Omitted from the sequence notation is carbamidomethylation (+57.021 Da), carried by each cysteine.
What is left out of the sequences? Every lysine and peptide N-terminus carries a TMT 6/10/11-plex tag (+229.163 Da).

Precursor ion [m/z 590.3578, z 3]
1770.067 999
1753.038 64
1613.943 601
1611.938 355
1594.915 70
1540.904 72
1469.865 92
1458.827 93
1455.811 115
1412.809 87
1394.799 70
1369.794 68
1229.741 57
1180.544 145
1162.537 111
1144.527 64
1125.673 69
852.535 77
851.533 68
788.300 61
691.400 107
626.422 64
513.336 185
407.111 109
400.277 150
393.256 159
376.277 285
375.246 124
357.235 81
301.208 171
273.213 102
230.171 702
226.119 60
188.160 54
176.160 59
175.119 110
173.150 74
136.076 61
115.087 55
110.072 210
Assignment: AVYQARPQLHK
Conf.: secure, 99%
Mods: only the fixed ones
Chemical formula: C75[13C]8H135N21[15N]2O19
Theoretical neutral mass: 1768.0514 Da
Intensity explained: 35%
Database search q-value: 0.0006
From protein: E3 ubiquitin/ISG15 ligase TRIM25 (TRIM25, Q14258)
Location: 55-65
Protein's organism: Homo sapiens
Stretches of unproven order: Y3-Q4, A5-R6, P7-Q8
Assignments:
tag ion	230.17
y1	376.28
immonium H	110.07
y2	513.34
b1	301.21
b2	400.28
b4	691.40
a1	273.21
y9	1369.79
y5	851.53
y3	626.42
immonium Y	136.08

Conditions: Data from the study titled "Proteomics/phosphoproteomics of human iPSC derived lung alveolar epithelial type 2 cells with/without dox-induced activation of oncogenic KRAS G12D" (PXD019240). This one is from Homo sapiens. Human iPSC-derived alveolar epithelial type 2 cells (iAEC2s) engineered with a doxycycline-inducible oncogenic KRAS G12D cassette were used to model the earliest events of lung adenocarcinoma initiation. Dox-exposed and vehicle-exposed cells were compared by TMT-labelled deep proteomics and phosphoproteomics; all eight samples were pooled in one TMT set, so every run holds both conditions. Digestion enzyme: trypsin. Measured on Q Exactive HF-X. Fragments with a clear isotope pattern were recalculated as singly charged ions.